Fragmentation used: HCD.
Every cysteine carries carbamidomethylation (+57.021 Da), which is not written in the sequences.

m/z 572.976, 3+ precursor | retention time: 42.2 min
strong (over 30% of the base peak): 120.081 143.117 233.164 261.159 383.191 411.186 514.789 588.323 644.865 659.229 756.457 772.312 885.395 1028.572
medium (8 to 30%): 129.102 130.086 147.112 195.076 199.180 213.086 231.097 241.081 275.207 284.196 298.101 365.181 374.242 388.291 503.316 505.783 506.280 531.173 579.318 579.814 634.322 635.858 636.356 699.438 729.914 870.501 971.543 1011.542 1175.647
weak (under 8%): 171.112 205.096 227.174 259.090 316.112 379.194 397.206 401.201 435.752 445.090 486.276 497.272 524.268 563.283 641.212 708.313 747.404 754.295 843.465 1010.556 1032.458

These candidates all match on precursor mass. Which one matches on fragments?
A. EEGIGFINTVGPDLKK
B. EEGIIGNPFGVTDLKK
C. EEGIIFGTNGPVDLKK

Which one? C, EEGIIFGTNGPVDLKK. Compare the matched b and y ions: 11 for A, 10 for B and 18 for C.

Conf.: very high
Peak identities:
* 120.081 = imm F
* 129.102 = y1-18
* 130.086 = y1-17
* 143.117 = internal GI-28
* 147.112 = y1
* 171.112 = internal GI
* 199.180 = internal II-28
* 205.096 = internal FG
* 227.174 = internal II
* 231.097 = a2
* 233.164 = internal IF-28
* 241.081 = b2-18
* 259.090 = b2
* 261.159 = internal IF
* 275.207 = y2
* 284.196 = internal GII
* 298.101 = b3-18
* 316.112 = b3
* 374.242 = internal IIF
* 388.291 = y3
* 411.186 = b4-18
* 435.752 = y8^2
* 486.276 = y9^2
* 503.316 = y4
* 505.783 = y10-18^2
* 506.280 = y10-17^2
* 514.789 = y10^2
* 524.268 = b5-18
* 579.318 = y11-18^2
* 579.814 = y11-17^2
* 588.323 = y11^2
* 635.858 = y12-18^2
* 636.356 = y12-17^2
* 644.865 = y12^2
* 699.438 = y6
* 729.914 = y14^2
* 756.457 = y7
* 870.501 = y8
* 971.543 = y9
* 1010.556 = y10-18
* 1011.542 = y10-17
* 1028.572 = y10
* 1175.647 = y11